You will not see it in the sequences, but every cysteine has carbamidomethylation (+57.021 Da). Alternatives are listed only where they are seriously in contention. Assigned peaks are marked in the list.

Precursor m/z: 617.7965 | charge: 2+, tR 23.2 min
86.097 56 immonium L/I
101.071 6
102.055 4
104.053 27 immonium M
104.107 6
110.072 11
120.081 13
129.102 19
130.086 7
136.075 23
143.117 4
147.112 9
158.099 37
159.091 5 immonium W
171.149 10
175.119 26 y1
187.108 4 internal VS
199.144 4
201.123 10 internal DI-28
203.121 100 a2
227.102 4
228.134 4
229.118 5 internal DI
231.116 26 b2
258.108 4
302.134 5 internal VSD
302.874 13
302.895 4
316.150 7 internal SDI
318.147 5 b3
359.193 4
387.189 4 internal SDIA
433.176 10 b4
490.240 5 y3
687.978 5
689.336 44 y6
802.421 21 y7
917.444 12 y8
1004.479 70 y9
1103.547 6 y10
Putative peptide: MVSDIAGAWQ(deam)R, 0.98
Elemental formula: C53H83N15O17S
Theoretical neutral mass: 1233.5812 Da
Error: -2.2 ppm
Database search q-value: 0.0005
Protein: Alpha-actinin-2 (Actn2, Q9JI91)
Taxon: Mus musculus
Precursor neutral mass: 1233.578 Da
Residues whose order the peaks leave open: A6-A8, W9-Q10

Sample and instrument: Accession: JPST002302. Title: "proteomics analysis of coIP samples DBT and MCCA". The specimen is from Mus musculus. Peptides were produced with trypsin as the protease. For these measurements the instrument was Q Exactive and fragmentation was done by HCD.